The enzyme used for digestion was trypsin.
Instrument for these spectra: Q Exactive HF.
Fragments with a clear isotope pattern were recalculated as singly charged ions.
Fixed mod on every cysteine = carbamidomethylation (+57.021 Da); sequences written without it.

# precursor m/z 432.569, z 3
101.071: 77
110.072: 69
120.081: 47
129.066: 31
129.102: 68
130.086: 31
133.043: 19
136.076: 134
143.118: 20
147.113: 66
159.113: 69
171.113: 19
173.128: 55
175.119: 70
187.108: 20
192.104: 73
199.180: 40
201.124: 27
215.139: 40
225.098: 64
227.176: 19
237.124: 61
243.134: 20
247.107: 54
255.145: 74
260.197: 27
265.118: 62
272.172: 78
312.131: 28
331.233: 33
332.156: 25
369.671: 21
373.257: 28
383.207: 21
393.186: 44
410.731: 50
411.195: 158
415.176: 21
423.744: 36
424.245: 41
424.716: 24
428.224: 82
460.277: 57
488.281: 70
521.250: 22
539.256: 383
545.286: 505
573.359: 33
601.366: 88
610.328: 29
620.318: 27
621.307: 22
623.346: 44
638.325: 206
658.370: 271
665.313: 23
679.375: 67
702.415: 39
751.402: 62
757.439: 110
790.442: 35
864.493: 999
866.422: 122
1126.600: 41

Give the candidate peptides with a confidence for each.
1. HSSVQVLLCPR | confident

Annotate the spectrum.
101.071 [imm Q], 110.072 [imm H], 133.043 [imm C(cam)], 159.113 [internal SV-CO], 175.119 [y1], 187.108 [internal SV], 199.180 [internal LL-CO], 225.098 [b2], 227.176 [internal LL], 255.145 [y2-NH3], 272.172 [y2], 312.131 [b3], 393.186 [b4-H2O], 411.195 [b4], 415.176 [y3-NH3], 423.744 [b8-H2O(2+)], 521.250 [b5-H2O], 539.256 [b5], 545.286 [y4], 610.328 [a6], 620.318 [b6-H2O], 638.325 [b6], 658.370 [y5], 751.402 [b7], 757.439 [y6], 864.493 [b8]

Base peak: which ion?
The ion at m/z 864.493 is b8, corresponding to the first 8 residues (HSSVQVLL), charge 1+.